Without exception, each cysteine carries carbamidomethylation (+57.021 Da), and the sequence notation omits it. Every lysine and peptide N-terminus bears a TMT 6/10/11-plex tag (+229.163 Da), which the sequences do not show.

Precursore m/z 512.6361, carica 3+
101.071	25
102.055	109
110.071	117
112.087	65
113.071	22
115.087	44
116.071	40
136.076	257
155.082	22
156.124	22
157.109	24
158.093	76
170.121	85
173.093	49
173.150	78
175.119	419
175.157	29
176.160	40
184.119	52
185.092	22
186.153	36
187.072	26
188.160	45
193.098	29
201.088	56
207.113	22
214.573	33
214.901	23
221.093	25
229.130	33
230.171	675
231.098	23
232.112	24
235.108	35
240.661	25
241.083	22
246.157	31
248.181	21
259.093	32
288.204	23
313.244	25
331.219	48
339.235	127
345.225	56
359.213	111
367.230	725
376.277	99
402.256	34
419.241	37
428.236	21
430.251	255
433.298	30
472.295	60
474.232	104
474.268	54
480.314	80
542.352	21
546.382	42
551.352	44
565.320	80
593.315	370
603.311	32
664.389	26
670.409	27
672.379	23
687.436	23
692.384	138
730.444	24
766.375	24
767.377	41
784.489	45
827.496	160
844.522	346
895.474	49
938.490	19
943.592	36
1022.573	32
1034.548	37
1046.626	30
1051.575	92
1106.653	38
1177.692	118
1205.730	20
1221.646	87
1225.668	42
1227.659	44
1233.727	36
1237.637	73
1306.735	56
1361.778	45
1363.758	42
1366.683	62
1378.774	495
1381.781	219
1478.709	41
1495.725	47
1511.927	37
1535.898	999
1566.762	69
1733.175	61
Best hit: EAYVPSKQR 99%
Calculated mass: 1534.8873 Da; Mass error: -0.6 ppm; Bonds covered: 6 of 8; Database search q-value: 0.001; Source protein: Coronin-1B (CORO1B, Q9BR76); Protein positions: 394-402; Measured neutral mass: 1534.886 Da; Order not fixed by the main ion series: P5-K7
Ion assignments:
  101.071 imm(Q)
  102.055 imm(E)
  112.087 imm(R-NH3)
  136.076 imm(Y)
  157.109 y1-H2O
  158.093 y1-NH3
  175.119 y1
  230.171 whole tag
  331.219 a1
  359.213 b1
  402.256 a2
  430.251 b2
  472.295 y6^2+
  542.352 int. PSK
  565.320 a3
  593.315 b3
  664.389 a4
  670.409 int. PSKQ
  692.384 b4
  730.444 y4-NH3
  827.496 y5-NH3
  844.522 y5
  943.592 y6
  1106.653 y7
  1177.692 y8
  1205.730 a7
  1233.727 b7
  1361.778 b8
  1535.898 parent

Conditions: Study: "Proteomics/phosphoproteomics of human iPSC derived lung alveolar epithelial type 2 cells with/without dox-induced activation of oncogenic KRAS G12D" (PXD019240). Sample organism: Homo sapiens. enzyme=trypsin. Data were collected on Q Exactive HF-X. Processing: isotope clusters collapsed and converted to charge 1; other peaks left as measured.